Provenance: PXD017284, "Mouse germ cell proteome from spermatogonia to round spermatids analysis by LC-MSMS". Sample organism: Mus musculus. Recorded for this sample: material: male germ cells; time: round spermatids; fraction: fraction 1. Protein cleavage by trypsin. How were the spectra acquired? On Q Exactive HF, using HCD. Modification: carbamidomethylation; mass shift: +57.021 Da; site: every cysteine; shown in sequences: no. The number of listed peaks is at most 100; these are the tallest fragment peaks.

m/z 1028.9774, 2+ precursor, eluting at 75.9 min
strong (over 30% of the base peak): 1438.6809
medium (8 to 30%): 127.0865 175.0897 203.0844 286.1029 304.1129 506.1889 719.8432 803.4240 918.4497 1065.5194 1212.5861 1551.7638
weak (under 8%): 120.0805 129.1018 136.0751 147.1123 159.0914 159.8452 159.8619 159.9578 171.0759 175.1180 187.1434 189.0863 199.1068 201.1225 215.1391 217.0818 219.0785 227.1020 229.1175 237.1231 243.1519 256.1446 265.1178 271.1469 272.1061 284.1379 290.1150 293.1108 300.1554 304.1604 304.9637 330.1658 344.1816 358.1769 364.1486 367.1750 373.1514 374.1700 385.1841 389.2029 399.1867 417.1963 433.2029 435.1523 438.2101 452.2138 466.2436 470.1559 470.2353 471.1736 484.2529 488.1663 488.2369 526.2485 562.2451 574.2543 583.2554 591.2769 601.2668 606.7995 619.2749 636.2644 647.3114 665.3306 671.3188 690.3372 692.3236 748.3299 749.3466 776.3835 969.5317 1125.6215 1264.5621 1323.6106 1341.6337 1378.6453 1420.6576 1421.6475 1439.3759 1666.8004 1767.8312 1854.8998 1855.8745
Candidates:
1) AMSTDLPEFFDLKEEER | firm
Elemental formula: C90H137N21O32S | Calculated mass: 2055.9459 Da | Precursor mass error: -2.8 ppm | Intensity explained: 72% | Backbone bonds with an ion: 15 of 16 | Measured neutral mass: 2055.940 Da | Order taken from the database: A1-M2
Fragment matches: 175.1180 -> y1 +R | 304.1604 -> y2 +E | 433.2029 -> y3 +E | 562.2451 -> y4 +E | 690.3372 -> y5 +K | 803.4240 -> y6 +L | 918.4497 -> y7 +D | 1065.5194 -> y8 +F | 1212.5861 -> y9 +F | 606.7995 -> y9²⁺ | 1341.6337 -> y10 +E | 671.3188 -> y10²⁺ | 1438.6809 -> y11 +P | 719.8432 -> y11²⁺ | 1551.7638 -> y12 +L | 776.3835 -> y12²⁺ | 1666.8004 -> y13 +D | 1767.8312 -> y14 +T | 203.0844 -> b2 +AM | 290.1150 -> b3 +S | 506.1889 -> b5 +TD | 619.2749 -> b6 +L | 1323.6106 -> y10-H2O | 1420.6576 -> y11-H2O | 1421.6475 -> y11-NH3 | 272.1061 -> b3-H2O | 373.1514 -> b4-H2O | 601.2668 -> b6-H2O | 175.0897 -> a2 | 591.2769 -> a6 | 171.0759 -> int ST-H2O | 189.0863 -> int ST | 199.1068 -> int PE-CO | 201.1225 -> int DL-CO | 217.0818 -> int TD | 219.0785 -> int MS | 227.1020 -> int PE | 229.1175 -> int DL | 286.1029 -> int STD-H2O | 304.1129 -> int STD | 330.1658 -> int TDL | 374.1700 -> int PEF | 417.1963 -> int STDL | 435.1523 -> int MSTD | 636.2644 -> int PEFFD | 749.3466 -> int PEFFDL | 120.0805 -> immonium F